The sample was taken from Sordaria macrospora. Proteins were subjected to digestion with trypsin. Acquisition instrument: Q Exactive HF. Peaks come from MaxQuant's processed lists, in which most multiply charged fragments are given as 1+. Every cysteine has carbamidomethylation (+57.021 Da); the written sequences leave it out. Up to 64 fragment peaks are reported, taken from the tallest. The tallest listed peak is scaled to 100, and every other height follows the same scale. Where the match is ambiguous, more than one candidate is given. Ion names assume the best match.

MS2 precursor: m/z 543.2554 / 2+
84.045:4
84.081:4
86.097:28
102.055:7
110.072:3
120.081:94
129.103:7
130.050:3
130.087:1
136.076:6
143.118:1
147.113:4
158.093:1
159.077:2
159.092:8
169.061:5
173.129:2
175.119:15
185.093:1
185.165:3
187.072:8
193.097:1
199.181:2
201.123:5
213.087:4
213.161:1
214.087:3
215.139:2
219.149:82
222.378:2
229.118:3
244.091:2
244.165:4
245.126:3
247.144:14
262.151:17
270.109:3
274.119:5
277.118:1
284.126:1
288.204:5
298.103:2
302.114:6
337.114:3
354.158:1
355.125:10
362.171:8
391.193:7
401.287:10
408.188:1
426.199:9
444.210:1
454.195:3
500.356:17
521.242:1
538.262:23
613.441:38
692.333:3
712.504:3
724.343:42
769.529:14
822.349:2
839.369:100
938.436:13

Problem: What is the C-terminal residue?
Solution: Arginine [R].

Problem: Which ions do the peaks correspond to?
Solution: 175.119 (y(1)), 262.151 (y(2)), 391.193 (y(3)), 538.262 (y(4)), 724.343 (y(5)), 839.369 (y(6)), 938.436 (y(7)), 247.144 (b(2)), 362.171 (b(3)), 158.093 (y(1)-NH3), 245.126 (y(2)-NH3), 354.158 (y(5)-NH3²⁺), 822.349 (y(6)-NH3), 219.149 (a(2)), 274.119 (internal DW-CO), 277.118 (internal FE), 302.114 (internal DW), 84.045 (imm. E-H2O), 102.055 (imm. E), 120.081 (imm. F), 159.092 (imm. W)

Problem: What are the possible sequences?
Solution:
1. FVDWFESR (very strong)

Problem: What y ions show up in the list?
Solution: y1, y2, y3, y4, y5, y6 and y7.

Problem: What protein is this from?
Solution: calcium/calmodulin-dependent protein kinase (SMACR_04619, A0A8S9A796), residues 82 to 89.

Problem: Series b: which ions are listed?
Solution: b2 and b3.